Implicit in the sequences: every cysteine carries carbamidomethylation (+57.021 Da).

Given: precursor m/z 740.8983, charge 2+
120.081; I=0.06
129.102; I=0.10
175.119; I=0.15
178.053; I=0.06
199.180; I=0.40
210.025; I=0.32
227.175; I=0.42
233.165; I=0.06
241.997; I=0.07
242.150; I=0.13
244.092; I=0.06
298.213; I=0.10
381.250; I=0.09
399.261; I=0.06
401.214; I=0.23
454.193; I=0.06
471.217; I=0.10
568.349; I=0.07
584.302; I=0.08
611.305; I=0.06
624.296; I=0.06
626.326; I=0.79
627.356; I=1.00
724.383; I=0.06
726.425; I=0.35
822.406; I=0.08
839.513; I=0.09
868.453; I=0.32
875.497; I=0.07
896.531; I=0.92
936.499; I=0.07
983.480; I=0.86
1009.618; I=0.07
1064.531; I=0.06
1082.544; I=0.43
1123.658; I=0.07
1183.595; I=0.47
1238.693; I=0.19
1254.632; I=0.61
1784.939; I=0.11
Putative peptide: LLATVDELPQPER
Probability: 90%
Modified residues: none | Monoisotopic mass: 1479.7933 Da | Intensity explained: 54% | Bonds covered: 8 of 12 | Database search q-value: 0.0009 | Protein match: Translation elongation factor Tu, putative (ACA1_051850, L8GPT9) | Protein positions: 235-247 | Order not shown by the fragments: E7-L8, P9-Q10, P11-E12
Marked peaks:
120.081; I=0.06 n/a
129.102; I=0.10 n/a
175.119; I=0.15 y1
178.053; I=0.06 n/a
199.180; I=0.40 a2
210.025; I=0.32 n/a
227.175; I=0.42 b2
233.165; I=0.06 n/a
241.997; I=0.07 n/a
242.150; I=0.13 n/a
244.092; I=0.06 n/a
298.213; I=0.10 b3
381.250; I=0.09 b4-18
399.261; I=0.06 b4
401.214; I=0.23 y3
454.193; I=0.06 n/a
471.217; I=0.10 n/a
568.349; I=0.07 n/a
584.302; I=0.08 n/a
611.305; I=0.06 n/a
624.296; I=0.06 n/a
626.326; I=0.79 y5
627.356; I=1.00 n/a
724.383; I=0.06 b7-18
726.425; I=0.35 n/a
822.406; I=0.08 n/a
839.513; I=0.09 n/a
868.453; I=0.32 y7
875.497; I=0.07 n/a
896.531; I=0.92 n/a
936.499; I=0.07 n/a
983.480; I=0.86 y8
1009.618; I=0.07 n/a
1064.531; I=0.06 y9-18
1082.544; I=0.43 y9
1123.658; I=0.07 n/a
1183.595; I=0.47 y10
1238.693; I=0.19 n/a
1254.632; I=0.61 y11
1784.939; I=0.11 n/a

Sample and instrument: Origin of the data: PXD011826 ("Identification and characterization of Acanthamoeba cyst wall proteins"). The sample originates from Acanthamoeba castellanii str. Neff. Proteolysis was carried out with trypsin.